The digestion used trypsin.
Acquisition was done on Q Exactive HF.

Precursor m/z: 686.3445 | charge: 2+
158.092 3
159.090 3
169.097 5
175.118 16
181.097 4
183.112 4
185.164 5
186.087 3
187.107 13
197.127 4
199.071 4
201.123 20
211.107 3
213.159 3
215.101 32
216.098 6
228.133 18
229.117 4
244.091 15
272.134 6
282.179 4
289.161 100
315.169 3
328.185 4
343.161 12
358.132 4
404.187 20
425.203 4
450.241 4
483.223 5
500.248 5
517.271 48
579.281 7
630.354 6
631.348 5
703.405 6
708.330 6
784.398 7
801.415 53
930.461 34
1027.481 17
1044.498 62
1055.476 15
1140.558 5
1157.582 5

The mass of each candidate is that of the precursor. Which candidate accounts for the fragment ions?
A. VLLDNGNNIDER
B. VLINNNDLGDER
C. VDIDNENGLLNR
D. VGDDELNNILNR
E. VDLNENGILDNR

E, sequence VDLNENGILDNR.

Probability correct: 0.99
Fragment ions: 289.161 [y(2)]; 1044.498 [y(9)]; 801.415 [y(7)]; 517.271 [y(4)]; 930.461 [y(8)]; 215.101 [b(2)]; 404.187 [y(3)]; 201.123 [internal DL-CO]; 228.133 [internal LN]; 1027.481 [y(9)-NH3]; 175.118 [y(1)]; 244.091 [internal NE]; 187.107 [a(2)]; 343.161 [internal DLN]; 784.398 [y(7)-NH3]; 216.098 [internal NE-CO]; 272.134 [y(2)-NH3]; 630.354 [y(5)]; 1157.582 [y(10)]; 1140.558 [y(10)-NH3]; 500.248 [y(4)-NH3]; 229.117 [internal DL]; 425.203 [b(4)-NH3]; 328.185 [b(3)]; 358.132 [internal NEN]; 158.092 [y(1)-NH3]